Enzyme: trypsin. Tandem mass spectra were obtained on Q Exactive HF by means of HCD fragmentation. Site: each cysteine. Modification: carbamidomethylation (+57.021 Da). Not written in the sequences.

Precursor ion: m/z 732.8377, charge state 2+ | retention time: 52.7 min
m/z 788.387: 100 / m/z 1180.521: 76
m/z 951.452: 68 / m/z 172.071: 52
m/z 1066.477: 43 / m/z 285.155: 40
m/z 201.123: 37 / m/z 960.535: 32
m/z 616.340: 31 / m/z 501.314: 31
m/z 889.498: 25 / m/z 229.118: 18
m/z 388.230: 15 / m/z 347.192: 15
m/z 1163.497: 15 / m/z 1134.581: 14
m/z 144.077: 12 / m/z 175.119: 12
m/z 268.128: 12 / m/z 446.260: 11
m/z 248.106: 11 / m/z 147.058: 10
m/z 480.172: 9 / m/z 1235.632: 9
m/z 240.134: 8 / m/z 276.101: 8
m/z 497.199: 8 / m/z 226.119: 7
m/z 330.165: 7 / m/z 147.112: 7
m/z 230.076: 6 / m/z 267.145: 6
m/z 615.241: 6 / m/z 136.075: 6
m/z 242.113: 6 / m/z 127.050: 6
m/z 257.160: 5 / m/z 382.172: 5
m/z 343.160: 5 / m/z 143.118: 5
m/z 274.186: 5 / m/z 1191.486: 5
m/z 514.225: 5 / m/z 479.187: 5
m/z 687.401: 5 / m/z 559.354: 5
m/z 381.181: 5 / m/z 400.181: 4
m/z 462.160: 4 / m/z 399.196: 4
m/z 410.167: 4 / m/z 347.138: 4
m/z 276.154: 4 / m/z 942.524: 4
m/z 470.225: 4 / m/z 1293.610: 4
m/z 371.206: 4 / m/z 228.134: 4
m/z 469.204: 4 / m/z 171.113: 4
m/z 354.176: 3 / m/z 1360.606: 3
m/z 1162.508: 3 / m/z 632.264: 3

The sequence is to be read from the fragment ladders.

Taking the precursor at m/z 732.8377 with its charge of 2+, we get a neutral mass of 1463.661 Da.

y series from the C-terminal end, starting value H2O + H+ (19.018):
y1 175.119: +156.101 = R
y2 274.186: +99.067 = V
y3 388.230: +114.044 = N
y4 501.314: +113.084 = L/I
y5 616.340: +115.026 = D
y7 788.387: +172.047 = a mass that would fit D + G
y8 951.452: +163.065 = Y
y9 1066.477: +115.025 = D
y10 1180.521: +114.044 = N
y11 1293.610: +113.089 = L/I
From: last y ion; to: whole peptide (MH+); difference: 171.06 = a mass that would fit G + N

For the b series, read from the N-terminus and start from a proton (1.007):
b2 172.071: +171.064 = a mass that would fit G + N
b3 285.155: +113.084 = L/I
b4 399.196: +114.041 = N
b5 514.225: +115.029 = D
b(n) 1191.486: +677.261 = an unread stretch
Mass difference, last b ion to MH+ minus H2O: 255.17 = a mass that would fit R + V

Putting the steps together: (171.064 Da)LNDY(172.047 Da)DLNVR. This is not a full sequence. L = Leu or Ile.

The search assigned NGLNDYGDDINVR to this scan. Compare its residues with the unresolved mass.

NG weighs 171.064, for the gap of 171.064.
GD weighs 172.048, for the gap of 172.047.
The peptide's calculated mass is 1463.664 Da.

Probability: 99%
Marked peaks:
788.387 y7
1180.521 y10
951.452 y8
172.071 b2
1066.477 y9
285.155 b3
201.123 int. DI-CO
616.340 y5
501.314 y4
229.118 int. DI
388.230 y3
1163.497 y10-NH3
144.077 a2
175.119 y1
268.128 b3-NH3
497.199 b5-NH3
230.076 int. ND
267.145 b3-H2O
136.075 immonium Y
257.160 a3
382.172 b4-NH3
343.160 int. LND
143.118 int. GL-CO
274.186 y2
1191.486 b11
514.225 b5
400.181 int. GLND
399.196 b4
1293.610 y11
371.206 y3-NH3
228.134 int. LN
171.113 int. GL
1162.508 y10-H2O